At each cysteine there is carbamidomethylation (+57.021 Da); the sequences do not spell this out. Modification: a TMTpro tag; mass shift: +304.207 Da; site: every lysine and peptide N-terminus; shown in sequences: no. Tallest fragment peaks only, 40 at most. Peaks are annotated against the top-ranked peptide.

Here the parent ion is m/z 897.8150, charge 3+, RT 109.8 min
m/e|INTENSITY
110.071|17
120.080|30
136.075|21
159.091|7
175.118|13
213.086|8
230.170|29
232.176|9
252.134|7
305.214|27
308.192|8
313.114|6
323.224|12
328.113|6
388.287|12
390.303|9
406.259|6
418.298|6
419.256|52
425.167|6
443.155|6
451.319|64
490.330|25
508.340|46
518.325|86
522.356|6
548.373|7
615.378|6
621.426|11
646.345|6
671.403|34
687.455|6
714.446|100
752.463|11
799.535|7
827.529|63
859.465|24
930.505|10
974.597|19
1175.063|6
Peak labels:
451.319: y1 +K
508.340: y2 +G
671.403: y3 +Y
859.465: y5 +GM
930.505: y6 +A
419.256: b1 +N
518.325: b2 +V
615.378: b3 +P
714.446: b4 +V
827.529: b5 +L
974.597: b6 +F
490.330: a2
799.535: a5
120.080: Imm-F
136.075: Imm-Y
305.214: whole tag
Rank 1: NVPVLFNDTETNLAGMYGK [very strong, 99%]
Mods: only the fixed ones; Elemental formula: C108[13C]14H193N25[15N]4O36S; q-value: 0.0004; Organism: Mus musculus; Order taken from the database: N7-L13, G15-M16

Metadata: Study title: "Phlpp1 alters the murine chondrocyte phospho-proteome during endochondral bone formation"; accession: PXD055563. Sample: Mus musculus. Digestion of the proteins employed trypsin. The instrument in this experiment was Orbitrap Fusion Lumos.